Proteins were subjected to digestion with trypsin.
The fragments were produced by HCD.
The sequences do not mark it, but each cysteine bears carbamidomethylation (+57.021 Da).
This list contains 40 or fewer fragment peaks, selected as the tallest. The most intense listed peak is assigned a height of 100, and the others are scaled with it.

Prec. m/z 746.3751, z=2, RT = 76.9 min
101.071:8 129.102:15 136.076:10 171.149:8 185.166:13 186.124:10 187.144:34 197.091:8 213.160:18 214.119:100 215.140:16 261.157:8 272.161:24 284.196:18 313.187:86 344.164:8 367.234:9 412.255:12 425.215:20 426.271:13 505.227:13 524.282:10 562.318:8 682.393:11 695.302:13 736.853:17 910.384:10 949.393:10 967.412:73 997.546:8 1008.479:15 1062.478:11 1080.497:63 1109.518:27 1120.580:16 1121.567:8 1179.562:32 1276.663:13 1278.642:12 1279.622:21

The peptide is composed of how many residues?
14 residues long.

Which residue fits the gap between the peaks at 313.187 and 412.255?
Spacing 99.068 -> valine (V), residue mass 99.068.

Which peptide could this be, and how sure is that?
VNVVLGSQW[Trp->Kynurenin]GDEGK [90%]

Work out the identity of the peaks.
101.071 (Imm-Q), 129.102 (y1-H2O), 185.166 (int(VL-CO)), 186.124 (a2), 197.091 (b2-NH3), 213.160 (int(VL)), 214.119 (b2), 313.187 (b3), 412.255 (b4), 426.271 (int(NVVL)), 505.227 (y5), 695.302 (y6), 910.384 (y8), 949.393 (y9-H2O), 967.412 (y9), 1062.478 (y10-H2O), 1080.497 (y10), 1179.562 (y11), 1278.642 (y12)

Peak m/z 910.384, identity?
It is y8 at m/z 910.384: the last 8 residues (SQWGDEGK), charge 1+.

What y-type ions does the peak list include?
y5, y6, y8, y9, y10, y11 and y12.

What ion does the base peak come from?
For m/z 214.119, the assignment is b2: the first 2 residues (VN), charge 1+.